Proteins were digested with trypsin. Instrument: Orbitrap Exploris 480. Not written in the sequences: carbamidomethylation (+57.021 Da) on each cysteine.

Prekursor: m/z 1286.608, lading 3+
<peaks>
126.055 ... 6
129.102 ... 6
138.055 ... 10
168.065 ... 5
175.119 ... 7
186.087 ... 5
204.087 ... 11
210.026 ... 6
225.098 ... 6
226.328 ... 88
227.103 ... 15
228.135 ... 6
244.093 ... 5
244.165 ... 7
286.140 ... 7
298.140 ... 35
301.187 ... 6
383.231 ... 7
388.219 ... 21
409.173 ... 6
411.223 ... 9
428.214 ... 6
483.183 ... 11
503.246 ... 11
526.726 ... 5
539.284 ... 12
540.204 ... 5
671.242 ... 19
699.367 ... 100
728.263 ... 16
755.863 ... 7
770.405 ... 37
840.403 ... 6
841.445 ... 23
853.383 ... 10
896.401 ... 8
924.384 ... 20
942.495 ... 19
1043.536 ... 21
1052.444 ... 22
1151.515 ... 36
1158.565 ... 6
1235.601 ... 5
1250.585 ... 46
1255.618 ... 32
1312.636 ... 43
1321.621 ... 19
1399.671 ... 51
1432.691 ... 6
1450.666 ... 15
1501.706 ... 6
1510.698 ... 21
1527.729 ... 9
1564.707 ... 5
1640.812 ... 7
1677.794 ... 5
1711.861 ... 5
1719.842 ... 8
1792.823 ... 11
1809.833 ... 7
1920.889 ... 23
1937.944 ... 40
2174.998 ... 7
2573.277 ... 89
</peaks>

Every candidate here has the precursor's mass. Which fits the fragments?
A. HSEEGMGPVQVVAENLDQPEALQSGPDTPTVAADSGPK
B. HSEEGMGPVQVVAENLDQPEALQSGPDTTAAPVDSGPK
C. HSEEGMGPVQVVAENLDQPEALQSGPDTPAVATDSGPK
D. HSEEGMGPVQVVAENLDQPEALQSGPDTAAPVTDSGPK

Choice B (HSEEGMGPVQVVAENLDQPEALQSGPDTTAAPVDSGPK). Ion matches (b and y): 30 for A, 33 for B, 30 for C and 30 for D.

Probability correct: 0.99
Marked peaks:
  244.165 y2+
  301.187 y3+
  388.219 y4+
  503.246 y5+
  699.367 y7+
  770.405 y8+
  841.445 y9+
  942.495 y10+
  1043.536 y11+
  1158.565 y12+
  1255.618 y13+
  1312.636 y14+
  1399.671 y15+
  1527.729 y16+
  1640.812 y17+
  1711.861 y18+
  1937.944 y20+
  225.098 b2+
  483.183 b4+
  540.204 b5+
  671.242 b6+
  728.263 b7+
  924.384 b9+
  1052.444 b10+
  526.726 b10++
  1151.515 b11+
  1250.585 b12+
  1321.621 b13+
  1450.666 b14+
  1564.707 b15+
  1677.794 b16+
  1792.823 b17+
  1920.889 b18+
  129.102 y1-H2O+
  1510.698 y16-NH3+
  227.103 int PE
  228.135 int VQ
  244.093 int EN
  298.140 int PEA
  411.223 int PEAL
  428.214 int AENL
  539.284 int PEALQ